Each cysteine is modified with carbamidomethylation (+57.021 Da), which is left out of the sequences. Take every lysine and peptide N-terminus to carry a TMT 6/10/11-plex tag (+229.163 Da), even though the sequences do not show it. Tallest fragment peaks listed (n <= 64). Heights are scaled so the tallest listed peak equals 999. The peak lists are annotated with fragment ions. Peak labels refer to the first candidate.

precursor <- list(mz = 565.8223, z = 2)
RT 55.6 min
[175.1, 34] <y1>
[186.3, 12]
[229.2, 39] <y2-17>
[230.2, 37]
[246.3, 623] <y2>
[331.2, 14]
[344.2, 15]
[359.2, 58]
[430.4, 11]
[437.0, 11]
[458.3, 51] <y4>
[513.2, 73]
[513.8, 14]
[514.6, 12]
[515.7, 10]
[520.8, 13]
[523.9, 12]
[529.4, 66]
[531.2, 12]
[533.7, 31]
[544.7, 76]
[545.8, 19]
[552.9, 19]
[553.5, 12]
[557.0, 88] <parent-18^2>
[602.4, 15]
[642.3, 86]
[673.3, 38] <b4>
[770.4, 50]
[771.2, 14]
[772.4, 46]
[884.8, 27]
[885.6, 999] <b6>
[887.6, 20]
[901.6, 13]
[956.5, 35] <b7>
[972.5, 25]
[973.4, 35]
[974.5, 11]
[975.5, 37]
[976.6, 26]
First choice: EAQDVIAR
Reliability: probable, 90%
Formula: C45[13C]4H84N13[15N]O16; Precursor error: +0.5 ppm; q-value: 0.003; From protein: ATP-dependent RNA helicase TDRD9 (PAPYR_10848, A0ABQ8U524); Protein positions: 1154-1161; Organism: Paratrimastix pyriformis; Residues whose order the peaks leave open: E1-D4, V5-I6

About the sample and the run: Organism(s): Paratrimastix pyriformis. Recorded for this sample: material: cells; tmt channels: differential centrifugation subcellular fractions (LOPIT). Digested with trypsin. Peptides were fragmented with CID and the spectra were recorded on Orbitrap Fusion. Fragment tolerance: 0.5 m/z.